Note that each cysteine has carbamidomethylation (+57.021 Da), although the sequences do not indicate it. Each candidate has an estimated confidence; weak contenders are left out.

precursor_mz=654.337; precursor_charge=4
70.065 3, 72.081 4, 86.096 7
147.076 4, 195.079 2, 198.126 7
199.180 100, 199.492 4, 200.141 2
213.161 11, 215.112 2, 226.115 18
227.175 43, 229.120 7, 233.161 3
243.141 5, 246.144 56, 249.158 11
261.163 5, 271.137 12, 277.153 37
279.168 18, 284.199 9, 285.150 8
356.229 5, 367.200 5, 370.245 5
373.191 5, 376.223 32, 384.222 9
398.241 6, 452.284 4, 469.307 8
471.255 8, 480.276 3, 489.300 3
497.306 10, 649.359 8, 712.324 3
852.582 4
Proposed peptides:
1) LLGNVLVCVLAHHFGHDFNPQVQ (prob. 0.90)
Modifications: only the fixed ones
Formula: C119H180N34O31S
Explained intensity: 61%
Bond coverage: 7 of 22
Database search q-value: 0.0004
Residues whose order the peaks leave open: L6-N19, P20-Q21
Assigned peaks: P immonium = 70.065, V immonium = 72.081, L/I immonium = 86.096, y(1) = 147.076, a(2) = 199.180, VL internal = 213.161, b(2) = 227.175, y(2)-NH3 = 229.120, y(2) = 246.144, GNV internal = 271.137, b(3) = 284.199, a(4) = 370.245, LVC internal = 373.191, LGNV internal = 384.222, b(4) = 398.241, y(4) = 471.255, b(5)-NH3 = 480.276, b(5) = 497.306

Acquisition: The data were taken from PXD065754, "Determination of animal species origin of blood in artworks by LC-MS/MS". Conditions of this sample: extract: tryptic peptide digest. Enzyme used for proteolysis: trypsin. These spectra were measured on timsTOF HT.